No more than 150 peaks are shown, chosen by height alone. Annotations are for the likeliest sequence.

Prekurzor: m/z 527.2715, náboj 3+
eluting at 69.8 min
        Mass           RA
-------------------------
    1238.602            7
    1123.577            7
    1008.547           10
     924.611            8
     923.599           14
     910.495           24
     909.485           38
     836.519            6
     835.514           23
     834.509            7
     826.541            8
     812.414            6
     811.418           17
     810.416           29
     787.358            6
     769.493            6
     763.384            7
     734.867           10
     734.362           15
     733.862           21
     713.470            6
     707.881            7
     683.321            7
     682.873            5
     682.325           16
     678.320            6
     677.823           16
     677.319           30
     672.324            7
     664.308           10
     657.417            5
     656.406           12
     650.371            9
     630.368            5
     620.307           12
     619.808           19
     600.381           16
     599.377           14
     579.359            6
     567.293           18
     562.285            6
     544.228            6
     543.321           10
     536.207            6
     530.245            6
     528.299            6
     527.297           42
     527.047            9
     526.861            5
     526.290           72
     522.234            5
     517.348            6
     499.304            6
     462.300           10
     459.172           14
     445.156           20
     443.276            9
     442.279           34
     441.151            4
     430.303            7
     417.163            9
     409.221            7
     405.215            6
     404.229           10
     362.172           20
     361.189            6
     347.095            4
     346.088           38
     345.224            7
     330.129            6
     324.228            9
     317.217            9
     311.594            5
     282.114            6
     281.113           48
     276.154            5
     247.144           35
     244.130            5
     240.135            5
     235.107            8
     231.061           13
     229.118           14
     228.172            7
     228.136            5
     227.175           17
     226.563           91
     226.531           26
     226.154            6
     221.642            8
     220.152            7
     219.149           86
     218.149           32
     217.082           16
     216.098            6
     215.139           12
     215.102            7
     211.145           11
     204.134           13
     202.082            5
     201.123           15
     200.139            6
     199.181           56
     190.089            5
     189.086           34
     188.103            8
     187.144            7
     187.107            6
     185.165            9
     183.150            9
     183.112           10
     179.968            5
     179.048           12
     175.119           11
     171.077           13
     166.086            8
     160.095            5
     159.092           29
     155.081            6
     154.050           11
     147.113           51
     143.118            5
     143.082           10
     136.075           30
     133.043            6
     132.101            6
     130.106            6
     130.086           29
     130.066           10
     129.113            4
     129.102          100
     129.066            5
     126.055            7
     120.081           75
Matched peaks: 147.113 y(1)+ | 218.149 y(2)+ | 404.229 y(3)+ | 567.293 y(4)+ | 682.325 y(5)+ | 810.416 y(6)+ | 909.485 y(7)+ | 1008.547 y(8)+ | 1123.577 y(9)+ | 1238.602 y(10)+ | 619.808 y(10)++ | 677.319 y(11)++ | 733.862 y(12)++ | 227.175 b(2)+ | 129.102 y(1)-H2O+ | 130.086 y(1)-NH3+ | 200.139 y(2)-H2O+ | 201.123 y(2)-NH3+ | 664.308 y(5)-H2O+ | 199.181 a(2)+ | 330.129 DN(deam)V internal | 346.088 DDN(deam) internal | 445.156 DDN(deam)V internal | 459.172 LDDN(deam) internal | 136.075 imm(Y) | 159.092 imm(W) | 160.095 imm(W) isotope | 347.095 DDN(deam) internal isotope | 620.307 y(10)++ isotope | 677.823 y(11)++ isotope | 678.320 y(11)++ 2nd isotope | 734.362 y(12)++ isotope | 734.867 y(12)++ 2nd isotope | 811.418 y(6)+ isotope | 910.495 y(7)+ isotope
Potential peptides:
1. ILDDN(deam)VVKDYWAK (confidence 0.98)
Mods: deamidation on N5
Explained intensity: 38%
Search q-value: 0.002
Source protein: Peptide ABC transporter substrate-binding protein (CBS1_06675, A0ABX5QSF3)
Species: Fervidobacterium changbaicum
Observed mass: 1578.793 Da
Stretches of unproven order: none

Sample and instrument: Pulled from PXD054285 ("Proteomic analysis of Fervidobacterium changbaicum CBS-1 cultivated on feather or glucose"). The material is from Fervidobacterium changbaicum. Recorded for this sample: strain: CBS-1; genome: CP026721. Proteins were cut into peptides with trypsin. Data were collected on Orbitrap Exploris 480.